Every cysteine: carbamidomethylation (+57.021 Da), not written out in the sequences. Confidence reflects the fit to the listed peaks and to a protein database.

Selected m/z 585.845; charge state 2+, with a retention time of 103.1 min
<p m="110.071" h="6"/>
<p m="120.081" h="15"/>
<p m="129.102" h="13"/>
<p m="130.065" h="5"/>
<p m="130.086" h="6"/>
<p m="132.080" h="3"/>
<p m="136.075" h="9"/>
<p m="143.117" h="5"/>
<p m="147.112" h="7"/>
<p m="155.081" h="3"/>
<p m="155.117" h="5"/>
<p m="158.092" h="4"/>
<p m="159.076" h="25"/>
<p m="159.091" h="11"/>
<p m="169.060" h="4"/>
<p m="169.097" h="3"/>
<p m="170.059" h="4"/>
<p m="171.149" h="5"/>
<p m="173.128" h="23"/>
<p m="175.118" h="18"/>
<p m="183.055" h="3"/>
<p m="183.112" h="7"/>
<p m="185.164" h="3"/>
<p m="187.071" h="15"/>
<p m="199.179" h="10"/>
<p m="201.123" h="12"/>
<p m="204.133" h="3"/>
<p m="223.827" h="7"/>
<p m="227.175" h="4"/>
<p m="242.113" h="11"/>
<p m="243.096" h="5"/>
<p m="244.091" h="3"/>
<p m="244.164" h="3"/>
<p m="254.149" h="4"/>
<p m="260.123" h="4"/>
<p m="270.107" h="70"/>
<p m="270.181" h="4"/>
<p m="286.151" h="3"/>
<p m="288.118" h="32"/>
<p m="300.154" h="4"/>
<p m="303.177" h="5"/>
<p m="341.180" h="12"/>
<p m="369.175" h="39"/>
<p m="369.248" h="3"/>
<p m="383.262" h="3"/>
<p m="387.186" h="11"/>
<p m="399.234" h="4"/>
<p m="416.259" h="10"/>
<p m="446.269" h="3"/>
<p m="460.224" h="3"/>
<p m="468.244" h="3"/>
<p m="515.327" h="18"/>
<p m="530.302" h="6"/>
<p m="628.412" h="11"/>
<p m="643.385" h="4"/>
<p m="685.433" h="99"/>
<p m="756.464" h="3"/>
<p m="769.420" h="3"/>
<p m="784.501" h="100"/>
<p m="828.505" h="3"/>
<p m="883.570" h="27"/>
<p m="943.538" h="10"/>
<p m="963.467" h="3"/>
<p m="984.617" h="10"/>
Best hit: DATVVGLVLQR (prob. 0.99)
Molecular formula: C51H91N15O16 | Calculated mass: 1169.6768 Da | Explained intensity: 73% | Bonds covered: 9 of 10 | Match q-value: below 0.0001 | Order not shown by the fragments: D1-A2
Fragment matches:
y7 784.501
y6 685.433
b3-H2O 270.107
b4-H2O 369.175
b3 288.118
y8 883.570
a2 159.076
TV-CO internal 173.128
y1 175.118
y4 515.327
b2 187.071
TV internal 201.123
y5 628.412
b4 387.186
y9 984.617
y3 416.259
TV-H2O internal 183.112
y2 303.177
VGL internal 270.181
y3-NH3 399.234
a3 260.123
b2-H2O 169.060
y1-NH3 158.092
VVGL internal 369.248
b5-H2O 468.244
GLVL internal 383.262
y2-NH3 286.151

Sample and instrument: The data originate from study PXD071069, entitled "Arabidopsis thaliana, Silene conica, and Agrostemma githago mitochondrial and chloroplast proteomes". The study asks how loss of mitochondrial tRNA and ribosomal protein genes has reshaped the mitochondrial translation machinery, by comparing proteomes of purified mitochondria, purified chloroplasts and total leaf tissue across flowering plants with different mitochondrial gene content. Two biological replicates were taken per species and sample type. This subset holds the Arabidopsis thaliana purified chloroplast replicates. Recorded for this sample: organism: Arabidopsis thaliana; strain: Col-0; material: purified chloroplasts from rosette leaves; time: about 9 weeks after sowing; medium: potting mix, short day (10 h light); extract: PreOmics iST lysis, S-trap tryptic digest. The peptides result from digestion with trypsin. Note that the data were acquired on Q Exactive HF with HCD fragmentation.